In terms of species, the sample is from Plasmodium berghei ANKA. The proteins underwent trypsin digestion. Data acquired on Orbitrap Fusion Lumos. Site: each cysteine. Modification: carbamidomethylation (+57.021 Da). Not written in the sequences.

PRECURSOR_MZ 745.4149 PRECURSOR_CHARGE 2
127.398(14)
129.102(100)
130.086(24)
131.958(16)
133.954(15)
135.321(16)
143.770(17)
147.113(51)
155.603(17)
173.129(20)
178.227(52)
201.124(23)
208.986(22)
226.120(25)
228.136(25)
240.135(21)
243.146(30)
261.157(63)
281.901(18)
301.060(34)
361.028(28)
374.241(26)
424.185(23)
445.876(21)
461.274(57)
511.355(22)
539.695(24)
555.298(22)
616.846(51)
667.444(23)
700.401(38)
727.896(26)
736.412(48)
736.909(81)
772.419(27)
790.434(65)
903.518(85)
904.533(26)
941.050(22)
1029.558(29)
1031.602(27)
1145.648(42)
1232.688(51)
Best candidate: GSISNKIESISLNK [0.99]
Modified residues: none
Explained intensity: 67%
Cleavages seen: 9 of 13
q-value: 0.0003
Organism: Plasmodium berghei
Order taken from the database: G1-I3, E8-I10
Annotated peaks: y1 147.113 | y2 261.157 | y3 374.241 | y4 461.274 | y7 790.434 | y8 903.518 | y9 1031.602 | y10 1145.648 | y11 1232.688 | y11++ 616.846 | b7 700.401 | b10 1029.558 | y1-H2O 129.102 | y1-NH3 130.086 | y2-H2O 243.146 | y7-H2O 772.419 | b3-H2O 240.135 | precursor-H2O++ 736.412 | precursor-NH3++ 736.909 | internal SI-CO 173.129 | internal SI 201.124 | internal LN 228.136